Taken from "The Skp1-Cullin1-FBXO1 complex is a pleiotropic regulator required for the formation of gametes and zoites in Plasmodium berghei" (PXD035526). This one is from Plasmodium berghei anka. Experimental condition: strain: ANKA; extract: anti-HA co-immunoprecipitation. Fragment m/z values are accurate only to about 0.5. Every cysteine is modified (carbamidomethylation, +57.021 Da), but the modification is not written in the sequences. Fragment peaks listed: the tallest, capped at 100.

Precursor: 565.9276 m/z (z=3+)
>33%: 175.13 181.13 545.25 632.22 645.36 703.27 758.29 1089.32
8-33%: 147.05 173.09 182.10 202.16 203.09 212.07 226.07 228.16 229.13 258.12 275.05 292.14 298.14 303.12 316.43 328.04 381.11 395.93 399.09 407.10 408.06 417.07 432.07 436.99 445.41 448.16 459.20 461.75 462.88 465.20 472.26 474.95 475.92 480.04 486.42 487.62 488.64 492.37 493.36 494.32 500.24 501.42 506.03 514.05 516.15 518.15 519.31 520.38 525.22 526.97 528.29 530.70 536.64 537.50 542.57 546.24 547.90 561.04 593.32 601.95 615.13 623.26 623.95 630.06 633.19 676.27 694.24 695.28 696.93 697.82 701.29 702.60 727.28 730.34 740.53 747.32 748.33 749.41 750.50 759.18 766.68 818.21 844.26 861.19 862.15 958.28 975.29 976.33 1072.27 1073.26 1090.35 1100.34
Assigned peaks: 175.13 [y1], 303.12 [y2], 417.07 [y3], 518.15 [y4], 632.22 [y5], 747.32 [y6], 861.19 [y7], 975.29 [y8], 1089.32 [y9], 545.25 [y9++], 601.95 [y10++], 645.36 [y11++], 702.60 [y12++], 766.68 [y13++], 292.14 [b2], 407.10 [b3], 633.19 [y5 isotope], 748.33 [y6 isotope], 976.33 [y8 isotope], 1090.35 [y9 isotope]
Best candidate: YQN(deam)SINNNDNTNKR
Confidence: good
Other possibilities: none
Mods: deamidation on N3; Molecular formula: C67H106N24O28; Theoretical neutral mass: 1694.7608 Da; Cleavages seen: 13 of 13; Order not shown by the fragments: none